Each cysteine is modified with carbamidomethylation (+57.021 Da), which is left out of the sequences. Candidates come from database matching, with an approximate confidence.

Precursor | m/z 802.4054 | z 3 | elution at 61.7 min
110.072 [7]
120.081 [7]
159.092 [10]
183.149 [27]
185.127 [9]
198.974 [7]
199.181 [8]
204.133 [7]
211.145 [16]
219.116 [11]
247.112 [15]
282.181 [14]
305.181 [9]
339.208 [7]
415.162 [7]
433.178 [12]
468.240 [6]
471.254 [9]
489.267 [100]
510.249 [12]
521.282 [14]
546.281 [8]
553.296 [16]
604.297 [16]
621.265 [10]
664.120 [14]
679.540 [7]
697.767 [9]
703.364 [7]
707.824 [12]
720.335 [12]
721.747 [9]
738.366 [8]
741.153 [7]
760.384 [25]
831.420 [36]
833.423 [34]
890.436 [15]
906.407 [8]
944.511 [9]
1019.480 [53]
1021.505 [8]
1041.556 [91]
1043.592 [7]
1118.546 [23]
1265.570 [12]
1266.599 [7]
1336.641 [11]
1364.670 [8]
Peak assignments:
120.08	imm(F)
183.15	PL-CO internal
185.13	LA internal
204.13	y2
211.15	PL internal
219.12	VM[Oxidation]-CO internal
247.11	VM[Oxidation] internal
282.18	PLA internal
305.18	y3
433.18	GEVM[Oxidation] internal
471.25	y5-H2O
489.27	y5
510.25	b9++
521.28	y11++
553.30	PLAGVD internal
604.30	y6
621.27	b5
703.36	y7
720.34	b6
760.38	y8
831.42	y9
833.42	b7
890.44	b8
944.51	y10
1019.48	b9
1041.56	y11
1118.55	b10
1265.57	b11
1364.67	b12
First choice: FSRDDVIGEVM[Oxidation]VPLAGVDPSTGK
Reliability: 0.99
Competing matches: none in contention
Modified residues: oxidation on M11 | Molecular formula: C104H169N27O36S | Calculated monoisotopic mass: 2404.1944 Da | Error: -0.0 ppm | Bond coverage: 16 of 22 | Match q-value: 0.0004 | Observed mass: 2404.194 Da

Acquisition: The study's record names Mus musculus and Rattus norvegicus. Proteins were cut into peptides with trypsin.